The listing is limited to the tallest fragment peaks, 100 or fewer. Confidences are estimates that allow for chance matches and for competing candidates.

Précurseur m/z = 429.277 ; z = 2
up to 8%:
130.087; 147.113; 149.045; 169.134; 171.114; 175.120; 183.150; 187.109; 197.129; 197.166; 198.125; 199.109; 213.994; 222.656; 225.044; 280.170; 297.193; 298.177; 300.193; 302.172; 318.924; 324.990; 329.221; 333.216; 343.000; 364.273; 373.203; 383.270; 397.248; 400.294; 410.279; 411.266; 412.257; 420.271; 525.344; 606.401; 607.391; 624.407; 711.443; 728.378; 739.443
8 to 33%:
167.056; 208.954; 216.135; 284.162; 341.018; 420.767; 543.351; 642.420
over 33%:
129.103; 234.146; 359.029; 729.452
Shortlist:
- KSVLPVSK | 99%
Modified residues: none
Theoretical neutral mass: 856.5382 Da
Explained intensity: 61%
Source protein: Glucose 1,6-bisphosphate synthase (PGM2L1, Q6PCE3)
Species: Homo sapiens
Order not shown by the fragments: L4-P5
Explained peaks: 147.113 is y1, 234.146 is y2, 333.216 is y3, 543.351 is y5, 642.420 is y6, 729.452 is y7, 216.135 is b2, 525.344 is b5, 624.407 is b6, 711.443 is b7, 129.103 is y1-18, 130.087 is y1-17, 412.257 is y4-18, 198.125 is b2-18, 199.109 is b2-17, 297.193 is b3-18, 298.177 is b3-17, 410.279 is b4-18, 411.266 is b4-17, 606.401 is b6-18, 420.271 is p-18^2+, 420.767 is p-17^2+, 169.134 is int. PV-28, 187.109 is int. SV, 197.129 is int. PV, 284.162 is int. PVS, 300.193 is int. SVL, 397.248 is int. SVLP

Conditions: Origin (species): Homo sapiens. The protease used was trypsin. Fragmentation method: HCD.